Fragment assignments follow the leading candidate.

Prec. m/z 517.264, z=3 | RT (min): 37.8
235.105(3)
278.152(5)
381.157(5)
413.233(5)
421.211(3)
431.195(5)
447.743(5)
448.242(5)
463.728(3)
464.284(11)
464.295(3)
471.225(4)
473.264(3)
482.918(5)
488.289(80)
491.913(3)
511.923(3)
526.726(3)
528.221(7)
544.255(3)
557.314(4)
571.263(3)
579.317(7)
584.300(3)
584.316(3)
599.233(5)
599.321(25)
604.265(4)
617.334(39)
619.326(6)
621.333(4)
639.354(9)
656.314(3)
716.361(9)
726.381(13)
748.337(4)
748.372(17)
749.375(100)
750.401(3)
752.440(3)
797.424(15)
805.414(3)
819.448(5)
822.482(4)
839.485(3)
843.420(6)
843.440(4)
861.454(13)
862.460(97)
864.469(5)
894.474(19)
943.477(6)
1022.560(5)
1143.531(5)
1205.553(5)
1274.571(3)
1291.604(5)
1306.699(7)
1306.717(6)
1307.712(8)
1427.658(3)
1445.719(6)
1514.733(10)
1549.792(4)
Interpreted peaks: y4 464.284; y5 579.317; y6 726.381; y7 797.424; y8 894.474; y8++ 447.743; y9 1022.560; y11 1306.699; b3 381.157; b4 528.221; b5 656.314; precursor 1549.792; y8++ M+1 448.242; y11 M+1 1307.712
Proposed peptide: NEHFKPAFDFGLK
Reliability: 90%
Alternatives: n/a
Mods: none
Molecular formula: C74H104N18O19
Calculated monoisotopic mass: 1548.7725 Da
Matched intensity: 17%
Cleavages seen: 8 of 12
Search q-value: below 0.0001
Measured neutral mass: 1548.770 Da
Probable co-eluting peptide: AVIMEPIMK, charge 2, m/z 516.28; its peaks: y2 278.152; y4 488.289; y5 617.334; y6 748.372; y7 861.454

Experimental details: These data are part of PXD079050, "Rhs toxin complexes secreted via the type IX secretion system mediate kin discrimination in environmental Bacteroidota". This one is from Chryseobacterium nematophagum. Recorded for this sample: material: culture supernatant (secreted proteins); time: overnight culture; extract: TCA precipitation. Proteins were digested with trypsin. Instrument used: timsTOF HT.